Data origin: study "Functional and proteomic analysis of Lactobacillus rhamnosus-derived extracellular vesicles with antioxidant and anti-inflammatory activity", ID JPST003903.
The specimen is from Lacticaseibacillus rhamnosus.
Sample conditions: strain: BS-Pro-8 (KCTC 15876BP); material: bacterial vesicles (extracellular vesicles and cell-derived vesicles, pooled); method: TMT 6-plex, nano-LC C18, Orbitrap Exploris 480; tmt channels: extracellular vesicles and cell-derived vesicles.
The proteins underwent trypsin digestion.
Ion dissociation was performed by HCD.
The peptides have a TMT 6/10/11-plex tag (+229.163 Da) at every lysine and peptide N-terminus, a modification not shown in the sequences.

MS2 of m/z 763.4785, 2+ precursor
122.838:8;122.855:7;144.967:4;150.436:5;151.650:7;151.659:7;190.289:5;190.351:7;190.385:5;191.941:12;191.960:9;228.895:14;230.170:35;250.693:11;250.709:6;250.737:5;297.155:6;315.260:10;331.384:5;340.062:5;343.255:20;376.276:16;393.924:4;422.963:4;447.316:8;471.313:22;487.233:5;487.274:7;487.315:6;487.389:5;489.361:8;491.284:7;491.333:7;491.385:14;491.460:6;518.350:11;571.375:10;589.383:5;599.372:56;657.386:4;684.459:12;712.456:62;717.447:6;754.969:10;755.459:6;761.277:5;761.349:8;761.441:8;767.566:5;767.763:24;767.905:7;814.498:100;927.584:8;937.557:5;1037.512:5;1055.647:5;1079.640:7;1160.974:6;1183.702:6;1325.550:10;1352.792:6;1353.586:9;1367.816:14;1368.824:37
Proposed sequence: LQQIPQAAAK (prob. 0.99)
PTMs: only the fixed ones
Chemical formula: C63[13C]8H122N16[15N]2O18
Share of listed intensity explained: 54%
Cleavages seen: 9 of 9
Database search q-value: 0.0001
Annotation:
122.838:8 ?;122.855:7 ?;144.967:4 ?;150.436:5 ?;151.650:7 ?;151.659:7 ?;190.289:5 ?;190.351:7 ?;190.385:5 ?;191.941:12 ?;191.960:9 ?;228.895:14 ?;230.170:35 cleaved tag;250.693:11 ?;250.709:6 ?;250.737:5 ?;297.155:6 internal-PQA;315.260:10 a1;331.384:5 ?;340.062:5 ?;343.255:20 b1;376.276:16 y1;393.924:4 ?;422.963:4 ?;447.316:8 y2;471.313:22 b2;487.233:5 ?;487.274:7 ?;487.315:6 ?;487.389:5 ?;489.361:8 ?;491.284:7 ?;491.333:7 ?;491.385:14 ?;491.460:6 ?;518.350:11 y3;571.375:10 a3;589.383:5 y4;599.372:56 b3;657.386:4 ?;684.459:12 a4;712.456:62 b4;717.447:6 y5;754.969:10 parent-NH3^2+;755.459:6 ?;761.277:5 ?;761.349:8 ?;761.441:8 ?;767.566:5 ?;767.763:24 ?;767.905:7 ?;814.498:100 y6;927.584:8 y7;937.557:5 ?;1037.512:5 ?;1055.647:5 y8;1079.640:7 b8;1160.974:6 ?;1183.702:6 y9;1325.550:10 ?;1352.792:6 ?;1353.586:9 ?;1367.816:14 ?;1368.824:37 ?